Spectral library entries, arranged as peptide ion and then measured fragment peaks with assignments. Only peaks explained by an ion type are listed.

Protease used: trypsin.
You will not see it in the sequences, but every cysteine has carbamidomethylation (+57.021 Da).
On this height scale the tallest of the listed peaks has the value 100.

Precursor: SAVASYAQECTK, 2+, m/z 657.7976
398.199 20 (b(5)-H2O)
416.221 8 (b(5))
484.705 10 (y(8)-H2O++)
520.219 5 (y(9)-H2O++)
537.228 66 (y(4))
561.263 16 (b(6)-H2O)
569.759 8 (y(10)-H2O++)
649.300 10 (prec-NH3++)
665.287 31 (y(5))
719.294 8 (y(6)-NH3)
736.322 83 (y(6))
778.371 7 (b(8))
899.386 54 (y(7))
986.425 64 (y(8))
1057.458 100 (y(9))
1156.531 35 (y(10))
Est. probability: 99%